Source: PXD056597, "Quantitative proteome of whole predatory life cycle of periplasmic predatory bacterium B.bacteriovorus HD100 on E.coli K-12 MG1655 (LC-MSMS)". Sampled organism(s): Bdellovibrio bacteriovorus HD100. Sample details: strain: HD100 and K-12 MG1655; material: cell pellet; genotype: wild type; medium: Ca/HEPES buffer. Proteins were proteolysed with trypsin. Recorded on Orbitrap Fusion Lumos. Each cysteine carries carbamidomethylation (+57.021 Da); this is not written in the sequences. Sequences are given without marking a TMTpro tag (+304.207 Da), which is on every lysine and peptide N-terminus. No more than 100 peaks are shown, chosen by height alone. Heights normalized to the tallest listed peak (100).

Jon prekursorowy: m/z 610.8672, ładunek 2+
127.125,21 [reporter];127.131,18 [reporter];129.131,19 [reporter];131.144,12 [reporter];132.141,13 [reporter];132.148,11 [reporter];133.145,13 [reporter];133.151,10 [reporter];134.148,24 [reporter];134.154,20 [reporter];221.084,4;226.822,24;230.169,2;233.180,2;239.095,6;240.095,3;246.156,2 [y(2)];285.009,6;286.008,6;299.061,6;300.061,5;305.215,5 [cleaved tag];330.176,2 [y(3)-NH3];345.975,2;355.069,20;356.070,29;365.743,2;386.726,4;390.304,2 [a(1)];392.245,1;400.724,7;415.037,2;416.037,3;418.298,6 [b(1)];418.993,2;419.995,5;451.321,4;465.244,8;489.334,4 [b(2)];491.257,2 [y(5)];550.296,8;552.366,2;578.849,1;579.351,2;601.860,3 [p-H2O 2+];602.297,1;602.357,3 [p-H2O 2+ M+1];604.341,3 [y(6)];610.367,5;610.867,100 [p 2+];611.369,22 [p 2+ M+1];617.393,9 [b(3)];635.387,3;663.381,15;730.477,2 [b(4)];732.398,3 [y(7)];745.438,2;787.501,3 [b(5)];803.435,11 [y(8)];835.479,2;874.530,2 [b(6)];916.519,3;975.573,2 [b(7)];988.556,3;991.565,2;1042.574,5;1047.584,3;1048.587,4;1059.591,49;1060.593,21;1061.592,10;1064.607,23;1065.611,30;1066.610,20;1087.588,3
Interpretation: IAQLGSTAR 90%
Monoisotopic mass: 1219.7209 Da
Precursor error: -0.9 ppm
Backbone bonds with an ion: 7 of 8
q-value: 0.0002
Residues the ladder does not order: A8-R9